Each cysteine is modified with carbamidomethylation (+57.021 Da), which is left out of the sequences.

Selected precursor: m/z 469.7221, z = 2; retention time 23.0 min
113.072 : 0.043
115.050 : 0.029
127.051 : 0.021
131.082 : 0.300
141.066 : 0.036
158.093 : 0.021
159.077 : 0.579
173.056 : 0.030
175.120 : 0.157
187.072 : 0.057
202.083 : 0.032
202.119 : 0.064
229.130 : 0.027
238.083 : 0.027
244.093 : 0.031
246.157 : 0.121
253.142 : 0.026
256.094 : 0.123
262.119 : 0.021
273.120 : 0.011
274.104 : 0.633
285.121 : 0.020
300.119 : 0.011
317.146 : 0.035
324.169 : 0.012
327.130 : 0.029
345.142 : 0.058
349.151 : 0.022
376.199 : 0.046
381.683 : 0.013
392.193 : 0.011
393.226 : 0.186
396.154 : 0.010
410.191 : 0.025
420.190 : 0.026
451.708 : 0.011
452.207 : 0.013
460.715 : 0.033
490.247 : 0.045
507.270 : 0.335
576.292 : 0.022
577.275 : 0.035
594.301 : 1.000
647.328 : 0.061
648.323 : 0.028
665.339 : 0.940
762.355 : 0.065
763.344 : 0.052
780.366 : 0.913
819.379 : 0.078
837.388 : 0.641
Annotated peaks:
594.301	y(5)
665.339	y(6)
780.366	y(7)
837.388	y(8)
274.104	b(3)
159.077	b(2)
507.270	y(4)
131.082	a(2)
393.226	y(3)
175.120	y(1)
256.094	b(3)-H2O
246.157	y(2)
819.379	y(8)-H2O
762.355	y(7)-H2O
647.328	y(6)-H2O
345.142	b(4)
187.072	internal DA
763.344	y(7)-NH3
376.199	y(3)-NH3
490.247	y(4)-NH3
141.066	b(2)-H2O
577.275	y(5)-NH3
317.146	a(4)
460.715	precursor-H2O++
202.083	internal SN
244.093	internal GDA
173.056	internal GD
327.130	b(4)-H2O
229.130	y(2)-NH3
420.190	internal ASNF
410.191	y(8)-H2O++
349.151	internal SNF
576.292	y(5)-H2O
158.093	y(1)-NH3
262.119	internal NF
381.683	y(7)-H2O++
324.169	y(6)-H2O++
273.120	internal ASN
Best hit: TGDASNFAR (near certain)
Modified residues: none; Elemental formula: C38H59N13O15; Calculated monoisotopic mass: 937.4254 Da; Bonds covered: 8 of 8; Source protein: Pancreatic triacylglycerol lipase (PNLIP, P16233); Protein positions: 346-354; Taxon: Homo sapiens; Neutral mass: 937.430 Da

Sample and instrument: This sample is of Homo sapiens origin. Fragmentation mode: HCD.